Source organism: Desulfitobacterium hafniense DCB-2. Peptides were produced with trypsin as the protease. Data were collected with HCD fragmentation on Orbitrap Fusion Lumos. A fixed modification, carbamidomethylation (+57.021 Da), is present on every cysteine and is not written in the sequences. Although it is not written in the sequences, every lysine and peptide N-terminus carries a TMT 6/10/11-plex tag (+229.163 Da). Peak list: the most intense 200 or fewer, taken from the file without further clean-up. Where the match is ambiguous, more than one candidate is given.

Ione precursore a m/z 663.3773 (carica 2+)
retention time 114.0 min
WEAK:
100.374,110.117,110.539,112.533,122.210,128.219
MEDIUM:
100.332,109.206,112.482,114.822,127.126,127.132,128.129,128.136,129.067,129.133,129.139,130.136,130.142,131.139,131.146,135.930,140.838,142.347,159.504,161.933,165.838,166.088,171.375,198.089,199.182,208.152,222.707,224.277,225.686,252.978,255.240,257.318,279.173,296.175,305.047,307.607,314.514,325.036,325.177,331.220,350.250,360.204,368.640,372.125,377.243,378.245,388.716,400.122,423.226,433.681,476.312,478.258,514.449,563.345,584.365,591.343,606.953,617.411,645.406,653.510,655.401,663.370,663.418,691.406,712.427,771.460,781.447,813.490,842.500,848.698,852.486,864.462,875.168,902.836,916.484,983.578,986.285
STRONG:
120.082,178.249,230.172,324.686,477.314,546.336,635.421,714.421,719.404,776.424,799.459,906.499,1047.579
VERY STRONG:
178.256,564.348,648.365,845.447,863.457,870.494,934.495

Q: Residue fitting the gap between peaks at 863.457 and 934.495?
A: Between the peaks lies a gap of 71.038, matching alanine (A), for which the residue mass is 71.037.

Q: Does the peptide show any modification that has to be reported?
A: Yes: oxidation on M2.

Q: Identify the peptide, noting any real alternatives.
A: TM[Oxidation]LGAGSALIF [very strong, 99%]

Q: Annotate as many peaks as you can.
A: 166.088: y1, 279.173: y2, 331.220: b1, 478.258: b2, 591.343: b3, 648.365: b4, 719.404: b5, 776.424: b6, 863.457: b7, 934.495: b8, 1047.579: b9, 584.365: b4-CH4SO, 655.401: b5-CH4SO, 712.427: b6-CH4SO, 799.459: b7-CH4SO, 845.447: b7-H2O, 870.494: b8-CH4SO, 916.484: b8-H2O, 983.578: b9-CH4SO, 563.345: a3, 691.406: a5, 906.499: a8, 120.082: imm. F, 230.172: tag ion, 127.126: reporter ion, 127.132: reporter ion, 128.129: reporter ion, 128.136: reporter ion, 129.133: reporter ion, 129.139: reporter ion, 130.136: reporter ion, 130.142: reporter ion, 131.139: reporter ion, 131.146: reporter ion, 864.462: b7 isotope

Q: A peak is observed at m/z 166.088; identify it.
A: It is y1 at m/z 166.088: the last residue (F), charge 1+.

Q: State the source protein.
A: L-lactate permease (Dhaf_3390, B8G2Q8), residues 406 to 416.

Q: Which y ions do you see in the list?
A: y1 and y2.